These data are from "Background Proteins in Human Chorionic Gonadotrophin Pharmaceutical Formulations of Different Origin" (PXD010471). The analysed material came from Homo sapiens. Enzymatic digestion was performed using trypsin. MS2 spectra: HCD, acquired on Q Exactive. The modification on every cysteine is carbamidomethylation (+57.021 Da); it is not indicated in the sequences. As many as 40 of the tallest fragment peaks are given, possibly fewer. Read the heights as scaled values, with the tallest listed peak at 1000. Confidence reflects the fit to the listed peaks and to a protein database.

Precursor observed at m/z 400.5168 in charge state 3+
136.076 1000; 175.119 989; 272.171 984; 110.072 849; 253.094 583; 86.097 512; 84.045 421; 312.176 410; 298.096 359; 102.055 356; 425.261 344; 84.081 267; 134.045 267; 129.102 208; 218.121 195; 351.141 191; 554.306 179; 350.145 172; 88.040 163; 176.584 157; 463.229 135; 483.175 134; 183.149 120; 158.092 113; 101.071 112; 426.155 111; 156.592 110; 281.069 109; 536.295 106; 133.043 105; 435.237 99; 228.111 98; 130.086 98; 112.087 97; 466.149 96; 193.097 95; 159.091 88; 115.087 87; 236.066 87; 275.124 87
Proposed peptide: CHQGYELHR
Confidence in the match: 99%
Modifications: only the fixed ones
Calculated monoisotopic mass: 1198.5302 Da
Precursor mass error: -1.3 ppm
Explained intensity: 60%
Peaks accounted for: y1 175.12, y2 312.18, y2(2+) 156.59, y3 425.26, y4 554.31, b2 298.10, b3 426.16, b4 483.18, y1-NH3 158.09, y4-H2O 536.30, b4-NH3 466.15, a1 133.04, imm. E-H2O 84.05, imm. L/I 86.10, imm. Q 101.07, imm. E 102.06, imm. H 110.07, imm. R-NH3 112.09, imm. Y 136.08